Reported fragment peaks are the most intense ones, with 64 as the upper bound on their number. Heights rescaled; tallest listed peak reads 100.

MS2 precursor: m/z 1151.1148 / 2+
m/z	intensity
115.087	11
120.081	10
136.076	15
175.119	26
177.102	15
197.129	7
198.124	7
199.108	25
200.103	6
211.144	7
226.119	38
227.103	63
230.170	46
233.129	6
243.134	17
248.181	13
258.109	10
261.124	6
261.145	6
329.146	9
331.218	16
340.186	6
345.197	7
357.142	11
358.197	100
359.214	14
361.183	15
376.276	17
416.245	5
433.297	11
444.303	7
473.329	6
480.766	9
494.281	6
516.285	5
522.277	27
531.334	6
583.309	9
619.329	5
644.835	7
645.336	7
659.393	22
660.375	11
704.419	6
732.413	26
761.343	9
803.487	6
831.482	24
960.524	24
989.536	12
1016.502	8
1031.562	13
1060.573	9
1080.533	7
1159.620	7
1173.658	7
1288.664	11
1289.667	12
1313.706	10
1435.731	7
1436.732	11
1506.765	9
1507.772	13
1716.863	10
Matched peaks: 261.145 (y2 +EI), 358.197 (y3 +P), 583.309 (y5 +PQ), 359.214 (b1 +[TMT6plex]-E), 522.277 (b2 +Y), 619.329 (b3 +P), 732.413 (b4 +L), 831.482 (b5 +V), 960.524 (b6 +E), 1031.562 (b7 +A), 1159.620 (b8 +Q), 1288.664 (b9 +E), 1435.731 (b10 +F), 1506.765 (b11 +A), 243.134 (y2-H2O), 340.186 (y3-H2O), 331.218 (a1), 494.281 (a2), 704.419 (a4), 803.487 (a5), 329.146 (EAQ internal), 120.081 (immonium F), 136.076 (immonium Y), 230.170 (intact tag), 1289.667 (b9+i), 1436.732 (b10+i), 1507.772 (b11+i)
Sequences that fit:
1) [TMT6plex]-EYPLVEAQEFAIVPQPEI 0.99
Molecular formula: C105[13C]4H166N21[15N]O32 | Calculated mass: 2300.2143 Da | Precursor mass error: +0.3 ppm | Intensity explained: 50% | Backbone bonds with an ion: 14 of 17 | Protein: ABM domain-containing protein (Synpcc7942_0503, Q31QY4) | Species: Synechococcus elongatus | Precursor neutral mass: 2300.215 Da | Order taken from the database: I12-V13, P14-Q15, E17-I18

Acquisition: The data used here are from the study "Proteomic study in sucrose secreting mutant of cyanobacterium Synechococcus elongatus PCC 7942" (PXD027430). Sample organism: Synechococcus elongatus PCC 7942 = FACHB-805. Protein pellets digested with trypsin in ammonium bicarbonate/trifluoroethanol after TCEP/iodoacetamide; C18 StageTip cleanup; TMT labelling, pooled, SepPak cleanup; nanoLC C18 125 min gradient; Q Exactive HF-X, top-10 HCD. Sample conditions: strain: PCC 7942. Protein digestion was performed with trypsin.